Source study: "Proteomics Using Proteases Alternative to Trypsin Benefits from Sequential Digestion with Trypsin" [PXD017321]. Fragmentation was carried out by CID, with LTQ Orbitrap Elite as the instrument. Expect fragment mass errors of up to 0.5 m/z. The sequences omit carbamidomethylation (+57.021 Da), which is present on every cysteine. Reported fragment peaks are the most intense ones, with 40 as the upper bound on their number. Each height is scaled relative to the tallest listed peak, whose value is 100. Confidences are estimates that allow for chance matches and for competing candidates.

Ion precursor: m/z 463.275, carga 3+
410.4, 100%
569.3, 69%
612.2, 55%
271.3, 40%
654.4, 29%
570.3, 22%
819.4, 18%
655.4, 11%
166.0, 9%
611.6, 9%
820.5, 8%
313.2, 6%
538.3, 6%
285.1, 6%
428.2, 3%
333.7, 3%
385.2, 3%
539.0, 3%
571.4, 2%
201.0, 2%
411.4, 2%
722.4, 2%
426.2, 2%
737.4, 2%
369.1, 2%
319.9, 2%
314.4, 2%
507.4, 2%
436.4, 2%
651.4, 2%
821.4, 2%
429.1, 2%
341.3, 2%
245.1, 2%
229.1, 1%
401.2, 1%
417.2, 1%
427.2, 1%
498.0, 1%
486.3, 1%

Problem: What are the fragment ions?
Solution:
* 166.0 = y(1)
* 313.2 = y(2)
* 426.2 = y(3)
* 722.4 = y(6)
* 819.4 = y(7)
* 410.4 = y(7)^2
* 385.2 = b(3)
* 569.3 = b(5)
* 285.1 = b(5)^2
* 333.7 = b(6)^2
* 737.4 = b(7)
* 369.1 = b(7)^2
* 538.3 = b(10)^2
* 612.2 = b(11)^2
* 201.0 = a(2)
* 570.3 = b(5)+i
* 820.5 = y(7)+i

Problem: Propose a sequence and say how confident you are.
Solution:
* DIRAIPAKPLFF (99%)

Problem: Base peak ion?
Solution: The signal at m/z 410.4 corresponds to y(7)^2, namely the last 7 residues (PAKPLFF), charge 2+.

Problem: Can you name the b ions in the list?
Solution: b3, b5, b6, b7, b10 and b11.